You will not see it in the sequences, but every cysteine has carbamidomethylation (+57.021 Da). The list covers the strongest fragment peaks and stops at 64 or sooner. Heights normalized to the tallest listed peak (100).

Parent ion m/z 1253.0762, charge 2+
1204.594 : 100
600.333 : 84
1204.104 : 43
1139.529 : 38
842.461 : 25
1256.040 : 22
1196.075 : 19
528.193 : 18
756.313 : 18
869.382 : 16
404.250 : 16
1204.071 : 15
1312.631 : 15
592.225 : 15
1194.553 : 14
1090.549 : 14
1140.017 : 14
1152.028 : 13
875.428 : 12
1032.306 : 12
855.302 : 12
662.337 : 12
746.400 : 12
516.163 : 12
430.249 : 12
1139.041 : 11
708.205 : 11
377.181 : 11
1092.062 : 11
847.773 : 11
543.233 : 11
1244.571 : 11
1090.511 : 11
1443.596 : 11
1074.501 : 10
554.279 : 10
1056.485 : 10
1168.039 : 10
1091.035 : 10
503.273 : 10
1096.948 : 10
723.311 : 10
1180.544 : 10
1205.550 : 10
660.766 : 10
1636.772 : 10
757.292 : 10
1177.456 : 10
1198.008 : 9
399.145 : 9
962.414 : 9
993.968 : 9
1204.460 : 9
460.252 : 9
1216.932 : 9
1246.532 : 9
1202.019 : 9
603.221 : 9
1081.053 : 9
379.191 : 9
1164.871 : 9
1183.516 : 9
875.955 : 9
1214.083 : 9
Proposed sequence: DLPGEEDLPEVKPKS(ph)EEEGSLK
P(correct): 0.90
Mods: phosphorylation on S15
Theoretical neutral mass: 2504.1571 Da
Precursor mass error: -7.7 ppm
Matched intensity: 22%
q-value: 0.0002
From protein: Carbonic anhydrase 9 (CA9, Q16790)
Protein's organism: Homo sapiens
Termini: one end was not made by the enzyme
Order taken from the database: D1-L2, G4-D7, P9-V11, P13-E16, G19-K22
Peak annotations: 404.250 = y4; 528.193 = internal PGEED; 662.337 = y6; 756.313 = b7; 869.382 = b8; 875.428 = y15^2; 1074.501 = b20-H3PO4^2; 1090.511 = y19^2; 1139.041 = y20^2; 1183.516 = y10; 1194.553 = b11; 1204.104 = p-H3PO4^2; 1244.571 = p-NH3^2; 1636.772 = y14

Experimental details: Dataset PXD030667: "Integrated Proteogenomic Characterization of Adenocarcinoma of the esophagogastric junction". This sample is of Homo sapiens origin. Proteins were digested with trypsin. The instrument in this experiment was autoflex.